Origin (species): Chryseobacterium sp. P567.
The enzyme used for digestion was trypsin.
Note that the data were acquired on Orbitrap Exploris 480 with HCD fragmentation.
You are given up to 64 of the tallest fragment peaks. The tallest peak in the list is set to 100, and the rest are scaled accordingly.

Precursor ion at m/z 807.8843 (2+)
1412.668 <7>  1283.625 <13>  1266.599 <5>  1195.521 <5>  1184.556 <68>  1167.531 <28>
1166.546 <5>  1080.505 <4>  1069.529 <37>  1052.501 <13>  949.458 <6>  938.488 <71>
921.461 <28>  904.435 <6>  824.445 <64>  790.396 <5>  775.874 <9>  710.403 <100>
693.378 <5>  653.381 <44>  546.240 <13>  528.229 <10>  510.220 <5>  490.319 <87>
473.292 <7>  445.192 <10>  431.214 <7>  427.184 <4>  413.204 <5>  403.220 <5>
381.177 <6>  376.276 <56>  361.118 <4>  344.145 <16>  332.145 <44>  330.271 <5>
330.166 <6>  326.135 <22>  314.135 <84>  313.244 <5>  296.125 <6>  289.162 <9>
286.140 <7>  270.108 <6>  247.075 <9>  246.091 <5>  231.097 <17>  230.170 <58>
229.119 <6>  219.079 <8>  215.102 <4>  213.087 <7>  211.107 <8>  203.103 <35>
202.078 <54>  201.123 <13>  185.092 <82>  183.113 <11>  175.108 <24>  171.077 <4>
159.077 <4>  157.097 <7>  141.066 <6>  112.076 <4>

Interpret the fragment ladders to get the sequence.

The 2+ precursor ion, m/z 807.8843, has neutral mass 1613.754 Da.

Series: y; read from: C-terminus; start: water plus a proton (19.018):
y1 376.276: +357.258 = K(+229.16)
y2 490.319: +114.043 = N
y3 653.381: +163.062 = Y
y4 710.403: +57.022 = G
y5 824.445: +114.042 = N
y6 938.488: +114.043 = N
y7 1069.529: +131.041 = M
y8 1184.556: +115.027 = D
y9 1283.625: +99.069 = V
y10 1412.668: +129.043 = E
The whole peptide (MH+) lies 202.09 above the last y ion, matching a gap that fits A + M, or T + T (order open)

b ladder, starting at 1.007 for a proton, read from the N-terminus:
b2 203.103: +202.096 = a gap that fits A + M, or T + T (order open)
b3 332.145: +129.042 = E
b4 431.214: +99.069 = V
b5 546.240: +115.026 = D

Sequence with mass gaps: [gap 202.096]EVDMNNGYNK(+229.16).

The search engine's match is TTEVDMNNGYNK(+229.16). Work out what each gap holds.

- TT: calculated 202.095, observed 202.096
The whole peptide comes to 1613.756 Da, against 1613.754 measured.

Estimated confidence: 0.99
Fragment ions: 376.276: y1, 490.319: y2, 653.381: y3, 710.403: y4, 824.445: y5, 938.488: y6, 1069.529: y7, 1184.556: y8, 1283.625: y9, 1412.668: y10, 203.103: b2, 332.145: b3, 431.214: b4, 546.240: b5, 473.292: y2-NH3, 693.378: y4-NH3, 921.461: y6-NH3, 1052.501: y7-NH3, 1166.546: y8-H2O, 1167.531: y8-NH3, 1266.599: y9-NH3, 185.092: b2-H2O, 314.135: b3-H2O, 413.204: b4-H2O, 528.229: b5-H2O, 175.108: a2, 403.220: a4, 201.123: int EV-CO, 211.107: int EV-H2O, 213.087: int TE-H2O, 215.102: int VD, 219.079: int DM-CO, 229.119: int EV, 231.097: int TE, 246.091: int MN, 247.075: int DM, 326.135: int EVD-H2O, 330.166: int TEV, 344.145: int EVD, 361.118: int DMN, 445.192: int TEVD, 230.170: whole tag